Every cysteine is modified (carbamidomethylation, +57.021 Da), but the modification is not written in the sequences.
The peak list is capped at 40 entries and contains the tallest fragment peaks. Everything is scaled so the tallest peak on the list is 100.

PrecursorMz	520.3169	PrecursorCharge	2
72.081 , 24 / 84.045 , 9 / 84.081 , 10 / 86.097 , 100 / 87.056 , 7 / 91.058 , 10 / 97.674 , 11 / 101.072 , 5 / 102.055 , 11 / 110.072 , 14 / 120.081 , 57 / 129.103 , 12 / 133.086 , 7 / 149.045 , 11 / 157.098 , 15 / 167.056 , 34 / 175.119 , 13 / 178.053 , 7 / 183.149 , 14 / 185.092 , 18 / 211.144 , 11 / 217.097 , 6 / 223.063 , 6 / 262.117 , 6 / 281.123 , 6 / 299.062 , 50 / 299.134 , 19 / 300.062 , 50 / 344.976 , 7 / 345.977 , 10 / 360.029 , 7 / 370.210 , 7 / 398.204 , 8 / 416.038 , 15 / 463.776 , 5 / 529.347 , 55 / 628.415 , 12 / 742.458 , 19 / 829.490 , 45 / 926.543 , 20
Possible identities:
* IPSNVGALLR (confidence 99%)
Error: +0.6 ppm; Explained intensity: 53%; Bond coverage: 6 of 9; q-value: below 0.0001; Source protein: tRNA/rRNA methyltransferase SpoU type domain-containing protein (LtaPh_2418100, A0A640KIY7); Residues: 292-301; Order not shown by the fragments: G6-L9
Fragment assignments:
175.119  y1 +R
529.347  y5
628.415  y6 +V
742.458  y7 +N
829.490  y8 +S
926.543  y9 +P
463.776  y9++
211.144  b2 +IP
183.149  a2
129.103  internal VG-CO
157.098  internal VG
185.092  internal PS
281.123  internal PSN-H2O
299.134  internal PSN
398.204  internal PSNV
72.081  imm(V)
86.097  imm(L/I)
87.056  imm(N)

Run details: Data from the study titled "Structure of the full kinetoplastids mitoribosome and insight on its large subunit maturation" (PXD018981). Species in the dataset: Leishmania tarentolae and Trypanosoma cruzi cruzi. Proteins precipitated in cold ammonium acetate/methanol, digested with trypsin, analysed by nanoLC-MS/MS on a Q Exactive Plus with EASY-nanoLC 1000, label-free. The protein sample was treated with trypsin for digestion. Fragmentation | HCD.